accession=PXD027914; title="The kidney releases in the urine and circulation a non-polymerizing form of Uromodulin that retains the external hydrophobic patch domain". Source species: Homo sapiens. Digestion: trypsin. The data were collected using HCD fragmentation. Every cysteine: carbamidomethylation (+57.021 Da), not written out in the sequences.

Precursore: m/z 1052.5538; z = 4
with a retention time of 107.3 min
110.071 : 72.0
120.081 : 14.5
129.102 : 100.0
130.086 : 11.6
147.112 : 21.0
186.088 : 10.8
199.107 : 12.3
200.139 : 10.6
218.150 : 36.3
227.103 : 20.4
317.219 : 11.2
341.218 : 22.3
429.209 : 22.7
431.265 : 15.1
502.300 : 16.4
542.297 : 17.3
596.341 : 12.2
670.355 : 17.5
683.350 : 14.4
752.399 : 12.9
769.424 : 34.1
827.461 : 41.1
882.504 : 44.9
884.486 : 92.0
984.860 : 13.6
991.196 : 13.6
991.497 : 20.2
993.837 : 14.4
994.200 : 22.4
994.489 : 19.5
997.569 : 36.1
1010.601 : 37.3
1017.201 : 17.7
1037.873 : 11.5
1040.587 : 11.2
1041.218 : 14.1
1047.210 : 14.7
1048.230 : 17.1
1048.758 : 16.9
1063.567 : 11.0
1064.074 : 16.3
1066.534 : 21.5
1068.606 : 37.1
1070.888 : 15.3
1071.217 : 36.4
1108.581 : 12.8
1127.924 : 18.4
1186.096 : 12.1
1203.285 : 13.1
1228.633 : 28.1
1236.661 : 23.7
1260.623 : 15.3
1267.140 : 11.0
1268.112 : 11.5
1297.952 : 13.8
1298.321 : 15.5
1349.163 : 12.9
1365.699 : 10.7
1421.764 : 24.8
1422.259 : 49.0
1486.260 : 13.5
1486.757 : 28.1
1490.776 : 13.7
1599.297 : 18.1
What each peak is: 147.112 [y1 +K] | 218.150 [y2 +A] | 317.219 [y3 +V] | 431.265 [y4 +N] | 502.300 [y5 +A] | 827.461 [y8 +PEV] | 884.486 [y9 +G] | 997.569 [y10 +L] | 1068.606 [y11 +A] | 1228.633 [y12 +C] | 1365.699 [y13 +H] | 683.350 [y13(2+)] | 1063.567 [y20(2+)] | 1267.140 [y23(2+) +YED] | 1486.260 [y27(2+)] | 1599.297 [y29(2+) +PE] | 1066.534 [y29(3+)] | 429.209 [b4] | 542.297 [b5 +L] | 670.355 [b6 +Q] | 769.424 [b7 +V] | 882.504 [b8 +L] | 1010.601 [b9 +K] | 1421.764 [b25(2+)] | 1047.210 [b27(3+) +HC] | 1070.888 [b28(3+) +A] | 1108.581 [b29(3+) +L] | 129.102 [y1-H2O] | 130.086 [y1-NH3] | 200.139 [y2-H2O] | 752.399 [b7-NH3] | 186.088 [int. NA] | 199.107 [int. PE-CO] | 227.103 [int. PE] | 341.218 [int. LQV] | 110.071 [imm(H)] | 120.081 [imm(F)] | 1064.074 [y20(2+) isotope] | 1071.217 [b28(3+) isotope] | 1422.259 [b25(2+) isotope] | 1486.757 [y27(2+) isotope]
Putative peptide: KNADLQVLKPEPELVYEDLRGSVTFHCALGPEVANVAK
Confidence: very high, 99%
Next best: none
Molecular formula: C187H300N50O58S
Precursor mass error: +1.8 ppm
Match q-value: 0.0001
Neutral mass: 4206.186 Da